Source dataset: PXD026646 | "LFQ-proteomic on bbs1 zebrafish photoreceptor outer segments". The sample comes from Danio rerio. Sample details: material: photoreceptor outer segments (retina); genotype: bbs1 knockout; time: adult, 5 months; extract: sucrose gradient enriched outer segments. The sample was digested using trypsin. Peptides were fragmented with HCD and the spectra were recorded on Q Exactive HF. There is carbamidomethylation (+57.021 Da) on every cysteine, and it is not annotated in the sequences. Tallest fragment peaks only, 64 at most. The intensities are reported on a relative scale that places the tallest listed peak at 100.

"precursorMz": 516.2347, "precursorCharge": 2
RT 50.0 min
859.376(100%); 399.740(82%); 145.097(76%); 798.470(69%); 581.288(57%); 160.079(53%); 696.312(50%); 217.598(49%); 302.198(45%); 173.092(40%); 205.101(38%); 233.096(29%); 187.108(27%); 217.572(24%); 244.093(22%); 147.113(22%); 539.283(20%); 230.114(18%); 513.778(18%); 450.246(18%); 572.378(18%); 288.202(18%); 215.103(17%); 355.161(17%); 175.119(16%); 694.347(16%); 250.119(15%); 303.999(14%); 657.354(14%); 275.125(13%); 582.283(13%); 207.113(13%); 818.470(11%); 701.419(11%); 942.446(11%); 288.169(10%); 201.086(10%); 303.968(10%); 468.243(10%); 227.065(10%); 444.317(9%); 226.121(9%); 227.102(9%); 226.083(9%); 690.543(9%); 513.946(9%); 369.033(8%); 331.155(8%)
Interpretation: TAYDMFQR
Confidence: 0.98
Chemical formula: C45H66N12O14S | Calculated mass: 1030.4542 Da | Explained intensity: 30% | Backbone bonds with an ion: 5 of 7 | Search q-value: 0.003 | Source protein: Long-chain-fatty-acid--CoA ligase 6 isoform X1 (acsl2, A0AC58GC87) | Position in protein: 108-115 | Species: Danio rerio | Precursor neutral mass: 1030.455 Da
Interpreted peaks:
- 175.119: y1
- 450.246: y3
- 581.288: y4
- 696.312: y5
- 859.376: y6
- 173.092: b2
- 145.097: a2